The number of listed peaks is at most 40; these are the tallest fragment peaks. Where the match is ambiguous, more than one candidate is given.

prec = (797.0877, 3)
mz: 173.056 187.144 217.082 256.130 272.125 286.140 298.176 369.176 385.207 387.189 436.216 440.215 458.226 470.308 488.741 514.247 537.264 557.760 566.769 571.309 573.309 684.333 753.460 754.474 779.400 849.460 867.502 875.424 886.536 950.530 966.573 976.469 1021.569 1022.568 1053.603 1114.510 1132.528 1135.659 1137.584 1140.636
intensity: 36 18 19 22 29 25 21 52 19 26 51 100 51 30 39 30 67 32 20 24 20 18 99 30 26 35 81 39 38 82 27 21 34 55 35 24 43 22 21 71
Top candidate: TPVFQSSQTSSVSSVNPSVTTIK[Label:13C(6)15N(2)]
Assignment confidence: 90%
Other contenders: none found
Mods: a heavy SILAC label on K23
Formula: C96[13C]6H169N25[15N]2O38
Precursor error: +6.2 ppm
Intensity explained: 33%
Bond coverage: 10 of 22
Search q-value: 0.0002
Organism: Homo sapiens
Neutral mass: 2388.241 Da
Stretches of unproven order: T1-V3, F4-Q5, S6-Q8, S10-V12, P17-V19, T20-K23
Identified fragments:
753.460  y_7
867.502  y_8
1140.636  y_11
1132.528  b_11-H2O
875.424  b_8
1053.603  y_10
470.308  y_4
966.573  y_9
976.469  b_9
298.176  b_3
573.309  b_5
385.207  internal PSVT

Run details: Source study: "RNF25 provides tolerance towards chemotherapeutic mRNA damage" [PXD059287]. Species: Homo sapiens. Experimental condition: strain: HAP1; material: cells; dose: 5 µM; time: 4 hours; extract: diGly (ubiquitin remnant) peptide enrichment. Digested with trypsin. How were the spectra acquired? On Q Exactive Plus, using HCD.